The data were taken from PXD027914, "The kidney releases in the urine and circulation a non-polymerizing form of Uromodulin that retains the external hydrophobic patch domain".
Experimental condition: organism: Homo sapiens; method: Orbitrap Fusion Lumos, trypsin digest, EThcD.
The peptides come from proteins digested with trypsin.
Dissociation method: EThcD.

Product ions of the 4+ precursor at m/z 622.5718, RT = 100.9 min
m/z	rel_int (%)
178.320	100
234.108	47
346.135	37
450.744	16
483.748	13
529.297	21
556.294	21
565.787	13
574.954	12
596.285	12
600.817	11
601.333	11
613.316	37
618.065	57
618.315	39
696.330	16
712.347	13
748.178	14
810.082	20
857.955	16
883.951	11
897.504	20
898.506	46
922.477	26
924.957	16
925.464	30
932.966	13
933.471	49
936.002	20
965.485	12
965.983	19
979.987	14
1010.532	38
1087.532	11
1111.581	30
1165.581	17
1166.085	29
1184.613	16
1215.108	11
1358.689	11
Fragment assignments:
| m/z | ion |
|---|---|
| 1087.53 | y(18)++ |
| 883.95 | z(15)++ |
| 965.49 | z(16)++ +Y |
| 922.48 | c(8)+ |
| 565.79 | c(10)++ +AH |
| 1358.69 | c(12)+ +LD |
| 857.96 | c(15)++ +KLD |
| 979.99 | c(17)++ +ED |
| 1165.58 | c(20)++ +SQR |
| 618.07 | parent-H2O++++ |
| 618.32 | parent-NH3++++ |
| 965.98 | z(16)++ iso1 |
| 1166.09 | c(20)++ iso1 |
Peptide matches:
* EALVEYLSAHLDKLDEDSQRR (high)
Mods: none
Calculated mass: 2486.2401 Da
Precursor mass error: +7.2 ppm
Matched intensity: 29%
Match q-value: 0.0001
Measured neutral mass: 2486.258 Da